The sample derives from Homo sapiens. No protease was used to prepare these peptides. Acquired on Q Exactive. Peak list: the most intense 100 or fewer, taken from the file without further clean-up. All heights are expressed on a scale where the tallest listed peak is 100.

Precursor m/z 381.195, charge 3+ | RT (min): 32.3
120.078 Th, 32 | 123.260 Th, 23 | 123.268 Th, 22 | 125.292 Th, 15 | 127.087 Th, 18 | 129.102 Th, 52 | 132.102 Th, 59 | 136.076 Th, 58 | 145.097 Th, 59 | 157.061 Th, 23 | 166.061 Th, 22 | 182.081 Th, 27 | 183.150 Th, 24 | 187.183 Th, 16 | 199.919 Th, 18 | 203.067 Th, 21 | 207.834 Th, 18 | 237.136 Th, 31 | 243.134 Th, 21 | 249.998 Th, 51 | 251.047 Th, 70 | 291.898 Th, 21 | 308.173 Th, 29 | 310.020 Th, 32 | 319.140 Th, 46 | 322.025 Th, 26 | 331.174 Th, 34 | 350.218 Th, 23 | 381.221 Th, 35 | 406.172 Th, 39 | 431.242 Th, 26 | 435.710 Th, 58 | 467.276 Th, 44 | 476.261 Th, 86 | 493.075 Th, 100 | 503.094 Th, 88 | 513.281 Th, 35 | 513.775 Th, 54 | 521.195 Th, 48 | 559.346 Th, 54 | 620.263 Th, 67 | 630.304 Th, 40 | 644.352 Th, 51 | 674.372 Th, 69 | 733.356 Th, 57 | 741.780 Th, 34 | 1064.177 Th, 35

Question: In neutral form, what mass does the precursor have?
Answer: 1140.563 Da, from (m/z − 1.00728) × 3.

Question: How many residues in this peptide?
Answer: A total of 10 residues.

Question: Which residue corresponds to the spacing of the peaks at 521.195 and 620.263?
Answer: The spacing comes out at 99.068. That corresponds to valine (V), residue mass 99.068.

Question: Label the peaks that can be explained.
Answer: 182.081 (y1) | 319.140 (y2) | 406.172 (y3) | 521.195 (y4) | 620.263 (y5) | 733.356 (y6) | 435.710 (y7^2) | 145.097 (a2) | 308.173 (int. AVH) | 350.218 (int. VHL) | 136.076 (imm Y)

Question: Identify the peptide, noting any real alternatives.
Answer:
1. TAVHLVDSHY	99%

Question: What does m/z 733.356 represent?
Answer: m/z 733.356 is due to y6, that is, the last 6 residues (LVDSHY), charge 1+.

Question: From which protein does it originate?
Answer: GPN-loop GTPase 2 (GPN2, Q9H9Y4), residues 139 to 148.

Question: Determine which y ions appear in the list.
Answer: y1, y2, y3, y4, y5, y6 and y7.